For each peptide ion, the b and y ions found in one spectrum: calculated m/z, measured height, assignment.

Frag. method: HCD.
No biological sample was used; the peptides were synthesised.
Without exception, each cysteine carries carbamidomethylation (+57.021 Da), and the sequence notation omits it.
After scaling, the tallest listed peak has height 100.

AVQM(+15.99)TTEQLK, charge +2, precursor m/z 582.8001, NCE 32
147.11 60 y1
171.11 66 b2
260.20 17 y2
299.17 40 b3
388.26 21 y3
446.21 12 b4
497.75 45 y8^2+
517.30 34 y4
547.28 16 y9^2+
618.35 50 y5
719.39 100 y6
866.43 88 y7
994.49 48 y8

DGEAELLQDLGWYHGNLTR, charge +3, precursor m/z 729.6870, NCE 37
173.06 57 b2
175.12 44 y1
276.17 17 y2
302.10 96 b3
349.19 23 y6^2+
373.14 31 b4
389.25 8 y3
430.72 14 y7^2+
502.18 16 b5
503.29 8 y4
523.76 9 y8^2+
552.27 25 y9^2+
560.32 99 y5
608.81 25 y10^2+
666.33 13 y11^2+
697.37 100 y6
730.36 19 y12^2+
786.90 13 y13^2+
860.44 97 y7
1046.52 30 y8
1103.54 93 y9
1216.62 34 y10
1331.65 51 y11
1459.71 15 y12

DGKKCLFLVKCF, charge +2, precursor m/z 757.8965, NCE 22
166.09 8 y1
301.15 5 b3
326.12 57 y2
429.25 11 b4
454.21 63 y3
531.29 6 b9^2+
553.28 20 y4
589.28 4 b5
595.34 37 b10^2+
607.82 6 y9^2+
666.36 21 y5
671.87 8 y10^2+
675.36 81 b11^2+
700.38 100 y11^2+
702.36 12 b6
813.43 11 y6
849.43 12 b7
962.51 14 b8
1061.58 54 b9
1086.55 12 y8
1189.68 23 b10
1214.64 5 y9

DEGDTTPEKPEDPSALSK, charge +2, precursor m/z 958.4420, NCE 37
147.11 22 y1
234.14 56 y2
245.08 48 b2
302.10 19 b3
347.23 21 y3
417.13 22 b4
418.27 13 y4
505.30 6 y5
518.17 13 b5
602.35 100 y6
619.22 9 b6
717.38 7 y7
943.47 49 y9
1071.57 8 y10
1297.66 19 y12
1314.53 10 b12

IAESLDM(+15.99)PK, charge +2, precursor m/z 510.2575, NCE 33
147.11 13 y1
185.13 95 b2
244.17 31 y2
314.17 10 b3
391.20 20 y3
401.20 2 b4
506.23 32 y4
619.31 18 y5
706.34 68 y6
835.39 100 y7
906.42 93 y8

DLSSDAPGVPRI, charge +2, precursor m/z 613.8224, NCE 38
132.10 1 y1
229.12 29 b2
288.20 1 y2
316.15 7 b3
319.70 11 y6^2+
355.22 1 y7^2+
385.26 37 y3
403.18 1 b4
484.32 4 y4
518.21 1 b5
541.35 13 y5
589.25 1 b6
638.40 100 y6
709.44 55 y7
824.46 14 y8
911.49 15 y9
998.53 24 y10

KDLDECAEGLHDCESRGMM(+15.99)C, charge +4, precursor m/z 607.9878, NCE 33
179.05 100 y1
244.13 8 b2
301.15 1 b5^2+
326.08 8 y2
357.21 12 b3
381.16 2 b6^2+
472.24 25 b4
601.28 22 b5
634.78 3 b11^2+
649.72 10 y10^2+
658.28 9 b17^3+
692.30 4 b12^2+
701.96 11 b18^3+
706.26 2 y11^2+
734.78 8 y12^2+
750.97 8 b19^3+
761.31 11 b6
799.30 10 y13^2+
832.35 8 b7
834.82 8 y14^2+
836.83 2 b14^2+
986.91 2 b17^2+
1131.50 3 b10
1161.38 6 y9

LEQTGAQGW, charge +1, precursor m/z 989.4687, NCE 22
205.10 2 y1
243.13 3 b2
262.12 1 y2
371.19 12 b3
390.18 24 y3
461.21 10 y4
472.24 17 b4
518.24 24 y5
529.26 13 b5
600.30 66 b6
619.28 53 y6
728.36 100 b7
747.34 41 y7
785.38 47 b8
876.38 3 y8

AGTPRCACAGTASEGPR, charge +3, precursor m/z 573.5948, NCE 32
129.07 7 b2
175.12 5 y1
230.11 15 b3
272.17 4 y2
322.15 2 b6^2+
329.19 35 y3
357.67 7 b7^2+
437.69 14 b8^2+
458.24 17 y4
473.21 4 b9^2+
545.27 83 y5
552.24 5 b11^2+
616.30 66 y6
643.30 7 b6
696.81 5 y13^2+
714.34 18 b7
717.35 34 y7
745.34 100 y14^2+
774.37 79 y8
795.86 11 y15^2+
824.37 15 y16^2+
845.41 35 y9
874.37 15 b8
945.40 15 b9
1002.42 12 b10
1005.44 5 y10

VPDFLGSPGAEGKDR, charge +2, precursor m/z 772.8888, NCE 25
175.12 12 y1
197.13 3 b2
312.16 7 b3
459.22 21 b4
475.26 6 y4
572.31 26 b5
617.31 30 y12^2+
629.33 4 b6
674.83 18 y13^2+
716.36 21 b7
723.35 100 y14^2+
829.42 63 y8
916.45 17 y9
973.47 77 y10
1070.52 6 b11
1086.55 26 y11
1233.62 6 y12
1348.65 12 y13